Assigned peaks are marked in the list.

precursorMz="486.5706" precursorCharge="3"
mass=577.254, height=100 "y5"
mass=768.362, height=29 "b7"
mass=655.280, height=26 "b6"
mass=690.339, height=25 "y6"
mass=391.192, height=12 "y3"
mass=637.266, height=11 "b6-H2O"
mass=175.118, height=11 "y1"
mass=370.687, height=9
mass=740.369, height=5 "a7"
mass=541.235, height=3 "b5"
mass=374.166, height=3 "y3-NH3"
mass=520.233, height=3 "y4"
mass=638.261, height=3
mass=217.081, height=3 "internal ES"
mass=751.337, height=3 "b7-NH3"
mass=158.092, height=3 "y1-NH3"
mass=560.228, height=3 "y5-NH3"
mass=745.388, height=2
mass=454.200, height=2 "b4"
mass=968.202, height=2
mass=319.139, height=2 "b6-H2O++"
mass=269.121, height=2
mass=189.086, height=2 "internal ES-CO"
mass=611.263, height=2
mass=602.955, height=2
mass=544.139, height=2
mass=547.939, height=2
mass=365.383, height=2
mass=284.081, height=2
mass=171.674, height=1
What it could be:
1) TTNHSNIIGESER: high
PTMs: none
Calculated mass: 1456.6906 Da
Precursor error: -0.5 ppm
Explained intensity: 89%
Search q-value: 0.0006
From protein: Gb|AAC02775.1 (At5g24640, Q9FLU0)
Position in protein: 45-57
Protein's organism: Arabidopsis thaliana
Neutral mass: 1456.690 Da
Order taken from the database: T1-H4, S11-E12

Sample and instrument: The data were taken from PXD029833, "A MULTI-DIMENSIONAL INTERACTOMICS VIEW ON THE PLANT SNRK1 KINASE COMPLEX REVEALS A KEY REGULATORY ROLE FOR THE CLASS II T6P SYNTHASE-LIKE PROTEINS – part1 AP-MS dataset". The specimen is from Arabidopsis thaliana. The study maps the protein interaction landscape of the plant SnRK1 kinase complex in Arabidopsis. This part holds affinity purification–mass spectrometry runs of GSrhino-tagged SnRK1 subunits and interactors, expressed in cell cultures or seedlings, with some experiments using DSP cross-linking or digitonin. Proteins were subjected to digestion with trypsin.